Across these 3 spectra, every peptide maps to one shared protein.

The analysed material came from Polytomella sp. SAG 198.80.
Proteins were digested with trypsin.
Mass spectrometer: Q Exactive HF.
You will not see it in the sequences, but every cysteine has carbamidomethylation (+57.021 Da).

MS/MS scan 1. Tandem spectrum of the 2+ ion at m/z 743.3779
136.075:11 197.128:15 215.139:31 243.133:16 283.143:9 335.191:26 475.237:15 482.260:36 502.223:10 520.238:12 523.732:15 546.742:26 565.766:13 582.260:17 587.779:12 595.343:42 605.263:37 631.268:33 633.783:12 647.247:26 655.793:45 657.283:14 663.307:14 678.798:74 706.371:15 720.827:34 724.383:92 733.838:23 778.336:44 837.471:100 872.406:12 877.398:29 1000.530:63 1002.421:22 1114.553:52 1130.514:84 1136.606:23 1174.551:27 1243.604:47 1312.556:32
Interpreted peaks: 837.471 -> y_7, 724.383 -> y_6, 1000.530 -> y_8, 595.343 -> y_5, 482.260 -> y_4, 631.268 -> b_5-H2O, 215.139 -> a_2, 335.191 -> y_3, 243.133 -> b_2, 706.371 -> y_6-H2O, 520.238 -> internal LENY, 136.075 -> imm Y
Proposed peptide: ELENYIELFSTK
Reliability: high

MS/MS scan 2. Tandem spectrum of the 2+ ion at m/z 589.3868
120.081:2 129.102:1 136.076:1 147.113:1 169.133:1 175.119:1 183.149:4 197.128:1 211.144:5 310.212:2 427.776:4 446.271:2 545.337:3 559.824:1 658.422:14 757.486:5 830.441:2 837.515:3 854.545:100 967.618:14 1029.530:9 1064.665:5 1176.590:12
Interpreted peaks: 854.545 -> y_8, 658.422 -> y_6, 967.618 -> y_9, 211.144 -> b_2, 757.486 -> y_7, 1064.665 -> y_10, 427.776 -> y_8++, 183.149 -> a_2, 545.337 -> y_5, 837.515 -> y_8-NH3, 310.212 -> internal IPV, 446.271 -> y_4, 197.128 -> internal PV, 169.133 -> internal PV-CO, 175.119 -> y_1
Proposed peptide: IPIPVLVSLAR
Reliability: high

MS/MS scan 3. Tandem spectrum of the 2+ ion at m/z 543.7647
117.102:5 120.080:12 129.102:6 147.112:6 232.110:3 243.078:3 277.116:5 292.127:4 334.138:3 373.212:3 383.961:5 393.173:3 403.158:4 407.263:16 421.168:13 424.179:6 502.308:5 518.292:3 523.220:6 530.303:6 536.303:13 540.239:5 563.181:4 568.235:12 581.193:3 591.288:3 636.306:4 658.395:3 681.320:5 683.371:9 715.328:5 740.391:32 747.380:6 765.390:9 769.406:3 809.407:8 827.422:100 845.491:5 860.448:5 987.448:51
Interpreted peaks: 827.422 -> y_7, 987.448 -> y_8, 740.391 -> y_6, 407.263 -> y_3, 421.168 -> internal SGFE, 536.303 -> y_4, 120.080 -> imm F, 683.371 -> y_5, 809.407 -> y_7-H2O, 129.102 -> y_1-H2O, 147.112 -> y_1, 277.116 -> internal FE, 292.127 -> internal SGF, 232.110 -> a_2, 518.292 -> y_4-H2O, 334.138 -> internal GFE
Proposed peptide: VCSGFEFLK
Reliability: high

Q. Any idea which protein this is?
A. Uncharacterized protein (PPAR00522_LOCUS17100, A0A7S0YMV7, Polytomella parva).

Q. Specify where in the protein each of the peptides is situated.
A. ELENYIELFSTK (163-174), VCSGFEFLK (265-273), IPIPVLVSLAR (429-439).

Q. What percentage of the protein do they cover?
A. 32 of 499 amino acid residues (6%).